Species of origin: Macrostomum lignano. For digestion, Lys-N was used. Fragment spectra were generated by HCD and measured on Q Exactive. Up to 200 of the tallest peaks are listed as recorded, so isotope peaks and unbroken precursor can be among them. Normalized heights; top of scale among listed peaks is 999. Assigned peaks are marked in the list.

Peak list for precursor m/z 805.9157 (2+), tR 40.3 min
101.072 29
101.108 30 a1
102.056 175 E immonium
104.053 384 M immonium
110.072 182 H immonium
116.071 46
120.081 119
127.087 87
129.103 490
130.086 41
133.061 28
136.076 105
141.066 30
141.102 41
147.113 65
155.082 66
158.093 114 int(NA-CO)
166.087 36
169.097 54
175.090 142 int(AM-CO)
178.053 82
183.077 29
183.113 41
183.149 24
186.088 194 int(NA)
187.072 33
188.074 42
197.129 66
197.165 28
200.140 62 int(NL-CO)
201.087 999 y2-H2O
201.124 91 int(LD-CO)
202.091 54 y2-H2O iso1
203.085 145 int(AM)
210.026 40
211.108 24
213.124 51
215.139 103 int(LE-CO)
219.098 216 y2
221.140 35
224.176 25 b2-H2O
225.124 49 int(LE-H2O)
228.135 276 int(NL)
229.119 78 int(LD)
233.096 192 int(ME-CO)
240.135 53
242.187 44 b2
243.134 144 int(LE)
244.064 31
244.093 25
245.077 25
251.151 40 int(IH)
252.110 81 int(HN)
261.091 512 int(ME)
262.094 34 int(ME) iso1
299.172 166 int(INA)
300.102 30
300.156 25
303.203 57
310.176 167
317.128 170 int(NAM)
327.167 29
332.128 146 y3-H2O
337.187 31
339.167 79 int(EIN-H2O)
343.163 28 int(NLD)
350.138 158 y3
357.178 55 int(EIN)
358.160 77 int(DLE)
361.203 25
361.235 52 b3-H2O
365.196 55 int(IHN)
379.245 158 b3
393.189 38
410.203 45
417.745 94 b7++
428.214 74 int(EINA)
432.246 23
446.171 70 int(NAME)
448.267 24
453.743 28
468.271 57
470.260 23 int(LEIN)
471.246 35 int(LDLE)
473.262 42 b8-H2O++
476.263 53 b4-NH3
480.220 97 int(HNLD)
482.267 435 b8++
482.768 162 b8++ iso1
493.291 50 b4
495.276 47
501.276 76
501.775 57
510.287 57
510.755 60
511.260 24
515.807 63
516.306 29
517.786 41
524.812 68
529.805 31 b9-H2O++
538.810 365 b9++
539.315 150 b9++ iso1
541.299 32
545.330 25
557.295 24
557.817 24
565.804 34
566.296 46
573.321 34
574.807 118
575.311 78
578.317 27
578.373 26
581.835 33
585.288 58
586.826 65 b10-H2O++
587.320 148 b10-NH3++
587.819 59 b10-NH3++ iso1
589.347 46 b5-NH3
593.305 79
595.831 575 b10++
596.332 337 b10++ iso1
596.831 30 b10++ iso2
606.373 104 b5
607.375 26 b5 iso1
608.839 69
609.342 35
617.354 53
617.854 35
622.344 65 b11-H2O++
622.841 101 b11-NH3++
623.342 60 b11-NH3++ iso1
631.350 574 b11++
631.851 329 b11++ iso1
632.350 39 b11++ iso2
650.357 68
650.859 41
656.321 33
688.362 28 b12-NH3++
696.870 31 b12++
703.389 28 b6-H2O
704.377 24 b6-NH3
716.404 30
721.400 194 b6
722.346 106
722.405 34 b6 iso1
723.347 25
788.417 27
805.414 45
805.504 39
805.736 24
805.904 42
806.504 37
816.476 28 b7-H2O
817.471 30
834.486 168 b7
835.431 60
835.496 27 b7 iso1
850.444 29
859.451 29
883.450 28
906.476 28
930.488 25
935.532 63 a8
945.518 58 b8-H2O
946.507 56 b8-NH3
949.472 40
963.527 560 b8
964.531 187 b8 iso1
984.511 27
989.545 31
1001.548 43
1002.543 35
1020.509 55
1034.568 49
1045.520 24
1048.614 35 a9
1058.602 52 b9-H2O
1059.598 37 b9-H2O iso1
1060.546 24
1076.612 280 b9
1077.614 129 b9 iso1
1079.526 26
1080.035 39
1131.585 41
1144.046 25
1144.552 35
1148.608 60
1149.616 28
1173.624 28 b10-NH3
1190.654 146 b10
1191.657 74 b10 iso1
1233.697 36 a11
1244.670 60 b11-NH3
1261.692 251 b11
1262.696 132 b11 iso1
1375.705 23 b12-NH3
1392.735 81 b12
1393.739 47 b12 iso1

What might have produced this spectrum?
KIHNLDLEINAMEA (confident)
Probably mixed in: KELEDRLLDEEDAANELEGVK [z=3] - 147.113 is y1, 303.203 is y3, 432.246 is y4, 545.330 is y5, 788.417 is y7, 859.451 is y8, 930.488 is y9, 1045.520 is y10